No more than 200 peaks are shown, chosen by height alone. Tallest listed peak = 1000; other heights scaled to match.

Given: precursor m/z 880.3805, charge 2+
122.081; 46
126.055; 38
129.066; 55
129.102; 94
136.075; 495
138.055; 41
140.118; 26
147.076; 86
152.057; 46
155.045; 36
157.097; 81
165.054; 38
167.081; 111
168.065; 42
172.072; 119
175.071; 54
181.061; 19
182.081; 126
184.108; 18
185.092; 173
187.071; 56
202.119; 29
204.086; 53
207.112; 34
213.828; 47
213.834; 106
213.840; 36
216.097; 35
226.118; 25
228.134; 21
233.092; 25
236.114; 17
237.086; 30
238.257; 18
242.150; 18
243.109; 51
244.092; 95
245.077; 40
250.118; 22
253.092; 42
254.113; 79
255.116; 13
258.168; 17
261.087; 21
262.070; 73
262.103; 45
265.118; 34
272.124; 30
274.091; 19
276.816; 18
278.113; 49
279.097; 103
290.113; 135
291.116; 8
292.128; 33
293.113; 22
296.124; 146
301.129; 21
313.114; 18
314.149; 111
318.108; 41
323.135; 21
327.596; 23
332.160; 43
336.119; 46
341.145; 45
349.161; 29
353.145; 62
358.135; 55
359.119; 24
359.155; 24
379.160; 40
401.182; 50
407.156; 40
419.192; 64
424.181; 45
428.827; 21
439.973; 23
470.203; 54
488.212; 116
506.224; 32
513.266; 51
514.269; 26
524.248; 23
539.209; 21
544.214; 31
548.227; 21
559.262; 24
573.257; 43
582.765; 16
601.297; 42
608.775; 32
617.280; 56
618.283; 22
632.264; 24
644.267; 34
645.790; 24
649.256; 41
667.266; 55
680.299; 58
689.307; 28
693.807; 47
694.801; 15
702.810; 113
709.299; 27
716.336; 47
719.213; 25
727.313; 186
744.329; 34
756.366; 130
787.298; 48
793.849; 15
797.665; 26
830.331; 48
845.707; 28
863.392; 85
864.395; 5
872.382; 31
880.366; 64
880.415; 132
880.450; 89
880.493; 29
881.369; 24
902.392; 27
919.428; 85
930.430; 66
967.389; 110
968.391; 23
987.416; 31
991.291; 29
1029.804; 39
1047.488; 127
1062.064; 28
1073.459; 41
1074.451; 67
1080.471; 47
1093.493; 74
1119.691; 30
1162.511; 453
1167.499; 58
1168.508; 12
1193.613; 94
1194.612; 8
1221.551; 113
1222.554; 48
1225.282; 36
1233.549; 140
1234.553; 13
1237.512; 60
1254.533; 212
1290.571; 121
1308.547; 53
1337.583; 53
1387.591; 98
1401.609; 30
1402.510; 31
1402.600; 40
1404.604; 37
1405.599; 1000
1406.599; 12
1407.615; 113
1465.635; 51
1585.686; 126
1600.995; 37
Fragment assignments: y1 +Y = 182.081, y2 +N = 296.124, y3 +G = 353.145, y4 +A = 424.181, y5 +D = 539.209, y6 +Q = 667.266, y7 +Y = 830.331, y8 +H = 967.389, y9 +L = 1080.471, y10 +S = 1167.499, y11 +S = 1254.533, y12 +F = 1401.609, y14 +PS = 1585.686, b2 +SS = 175.071, b3 +P = 272.124, b4 +S = 359.155, b5 +F = 506.224, b9 = 930.430, b10 +Y = 1093.493, b11 +Q = 1221.551, b13 +DA = 1407.615, y2-H2O = 278.113, y2-NH3 = 279.097, y3-NH3 = 336.119, y4-NH3 = 407.156, y6-H2O = 649.256, y11-NH3 = 1237.512, b3-H2O = 254.113, b4-H2O = 341.145, b5-H2O = 488.212, a2 = 147.076, int(AGN) = 243.109, int(DAG) = 244.092, int(PSF-H2O) = 314.149, int(PSF) = 332.160, int(DAGN) = 358.135, int(SPSF) = 419.192, int(HYQD) = 544.214, imm Y = 136.075, b3-H2O M+1 = 255.116, y8 M+1 = 968.391, y10 M+1 = 1168.508, b11 M+1 = 1222.554, y12 M+1 = 1402.600
Rank 1: SSPSFSSLHYQDAGNY
P(correct): 99%
Modified residues: none
Monoisotopic mass: 1758.7485 Da
Intensity explained: 33%
Bonds covered: 14 of 15
Protein match: CD166 antigen (ALCAM, Q13740)

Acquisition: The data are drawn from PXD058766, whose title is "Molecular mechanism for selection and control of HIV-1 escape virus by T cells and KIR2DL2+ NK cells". Organisms in this study: Homo sapiens and Human immunodeficiency virus 1. No enzymatic digestion preceded the measurement of these peptides. For these measurements the instrument was Q Exactive HF.